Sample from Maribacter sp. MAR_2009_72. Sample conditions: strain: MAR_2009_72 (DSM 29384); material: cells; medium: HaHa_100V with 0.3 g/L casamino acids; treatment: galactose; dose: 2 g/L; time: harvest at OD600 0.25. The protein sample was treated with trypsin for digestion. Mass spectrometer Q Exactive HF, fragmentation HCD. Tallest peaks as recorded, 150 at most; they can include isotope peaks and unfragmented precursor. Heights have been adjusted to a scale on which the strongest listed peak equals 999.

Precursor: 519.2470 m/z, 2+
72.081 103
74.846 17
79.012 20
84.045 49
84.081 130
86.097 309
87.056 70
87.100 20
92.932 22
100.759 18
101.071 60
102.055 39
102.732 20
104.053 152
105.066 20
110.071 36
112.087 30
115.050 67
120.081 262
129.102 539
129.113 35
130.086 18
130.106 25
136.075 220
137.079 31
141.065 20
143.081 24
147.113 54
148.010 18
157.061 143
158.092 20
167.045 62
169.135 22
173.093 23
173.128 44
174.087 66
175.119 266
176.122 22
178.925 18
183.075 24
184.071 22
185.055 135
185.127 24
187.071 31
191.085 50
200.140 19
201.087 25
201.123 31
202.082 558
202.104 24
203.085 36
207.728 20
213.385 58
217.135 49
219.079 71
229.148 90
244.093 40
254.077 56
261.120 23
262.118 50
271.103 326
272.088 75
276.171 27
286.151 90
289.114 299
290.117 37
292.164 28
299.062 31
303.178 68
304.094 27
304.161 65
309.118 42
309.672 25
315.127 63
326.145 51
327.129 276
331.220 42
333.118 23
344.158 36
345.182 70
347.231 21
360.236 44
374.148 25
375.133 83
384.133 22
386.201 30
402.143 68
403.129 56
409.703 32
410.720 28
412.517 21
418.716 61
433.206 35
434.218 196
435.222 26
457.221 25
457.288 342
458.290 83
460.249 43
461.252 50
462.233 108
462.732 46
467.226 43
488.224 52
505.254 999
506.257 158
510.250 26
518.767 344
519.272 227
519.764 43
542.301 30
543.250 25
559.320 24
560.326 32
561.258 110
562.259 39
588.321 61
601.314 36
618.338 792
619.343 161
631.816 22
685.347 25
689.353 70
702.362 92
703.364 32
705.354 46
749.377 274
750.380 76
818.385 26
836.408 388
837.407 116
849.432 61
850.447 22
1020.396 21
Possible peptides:
1) SNSMIAMQR (0.99)
PTMs: none | Chemical formula: C40H72N14O14S2 | Theoretical neutral mass: 1036.4794 Da | Mass error: +0.1 ppm | Order not shown by the fragments: S1-N2
Explained peaks: 84.045 -> immonium Q-NH3; 86.097 -> immonium L/I; 87.056 -> immonium N; 87.100 -> immonium L/I isotope; 101.071 -> immonium Q; 104.053 -> immonium M; 112.087 -> immonium R-NH3; 129.113 -> immonium R; 158.092 -> y1-NH3+; 174.087 -> a2+; 175.119 -> y1+; 176.122 -> y1+ isotope; 184.071 -> b2-H2O+; 185.055 -> b2-NH3+; 185.127 -> IA internal; 191.085 -> SM-CO internal; 202.082 -> b2+; 203.085 -> AM internal; 219.079 -> SM internal; 261.120 -> a3+; 271.103 -> b3-H2O+; 272.088 -> b3-NH3+; 286.151 -> y2-NH3+; 289.114 -> b3+; 290.117 -> b3+ isotope; 303.178 -> y2+; 309.672 -> y5++; 402.143 -> b4-H2O+; 403.129 -> b4-NH3+; 409.703 -> y7-H2O++; 434.218 -> y3+; 435.222 -> y3+ isotope; 488.224 -> y4-NH3+; 505.254 -> y4+; 506.257 -> y4+ isotope; 601.314 -> y5-NH3+; 618.338 -> y5+; 619.343 -> y5+ isotope; 749.377 -> y6+; 750.380 -> y6+ isotope; 836.408 -> y7+; 837.407 -> y7+ isotope